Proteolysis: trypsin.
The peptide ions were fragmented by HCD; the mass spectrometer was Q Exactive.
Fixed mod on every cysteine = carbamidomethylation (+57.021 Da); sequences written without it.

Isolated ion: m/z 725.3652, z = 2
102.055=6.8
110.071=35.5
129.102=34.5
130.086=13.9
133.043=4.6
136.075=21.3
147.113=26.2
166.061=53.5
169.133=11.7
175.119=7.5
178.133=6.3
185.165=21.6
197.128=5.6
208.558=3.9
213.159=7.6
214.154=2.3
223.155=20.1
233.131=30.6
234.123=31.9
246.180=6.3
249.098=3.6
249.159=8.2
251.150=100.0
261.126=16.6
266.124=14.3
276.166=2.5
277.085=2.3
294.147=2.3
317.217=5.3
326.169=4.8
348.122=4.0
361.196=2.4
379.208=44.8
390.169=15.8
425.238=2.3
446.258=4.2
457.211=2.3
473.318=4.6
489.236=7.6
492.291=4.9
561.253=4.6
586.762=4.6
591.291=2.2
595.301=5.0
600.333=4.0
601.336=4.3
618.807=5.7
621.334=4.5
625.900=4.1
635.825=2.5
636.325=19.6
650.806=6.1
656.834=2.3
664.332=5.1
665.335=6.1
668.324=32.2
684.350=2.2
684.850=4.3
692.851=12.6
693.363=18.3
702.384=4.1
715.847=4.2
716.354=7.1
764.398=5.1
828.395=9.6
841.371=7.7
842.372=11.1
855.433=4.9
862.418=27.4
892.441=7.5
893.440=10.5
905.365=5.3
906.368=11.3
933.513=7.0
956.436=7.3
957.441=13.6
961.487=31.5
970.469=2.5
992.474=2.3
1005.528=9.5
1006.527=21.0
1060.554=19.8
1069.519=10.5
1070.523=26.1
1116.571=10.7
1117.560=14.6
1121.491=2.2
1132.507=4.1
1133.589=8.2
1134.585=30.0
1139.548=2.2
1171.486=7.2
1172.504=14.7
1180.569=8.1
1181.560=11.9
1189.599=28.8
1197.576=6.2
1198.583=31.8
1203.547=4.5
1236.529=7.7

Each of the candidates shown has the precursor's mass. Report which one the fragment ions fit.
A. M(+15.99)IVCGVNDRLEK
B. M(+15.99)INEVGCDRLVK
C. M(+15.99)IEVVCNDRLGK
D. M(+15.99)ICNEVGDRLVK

Option C. Per candidate, the matched b and y ions number 4 for A, 5 for B, 12 for C and 5 for D.

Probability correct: 0.99
Interpreted peaks:
- 147.11: y1
- 317.22: y3
- 473.32: y4
- 702.38: y6
- 862.42: y7
- 961.49: y8
- 1060.55: y9
- 1189.60: y10
- 595.30: y10++
- 261.13: b2
- 390.17: b3
- 489.24: b4
- 129.10: y1-H2O
- 130.09: y1-NH3
- 197.13: b2-CH4SO
- 326.17: b3-CH4SO
- 425.24: b4-CH4SO
- 233.13: a2
- 693.36: precursor-CH4SO++
- 716.35: precursor-H2O++
- 102.06: imm E
- 133.04: imm C(cam)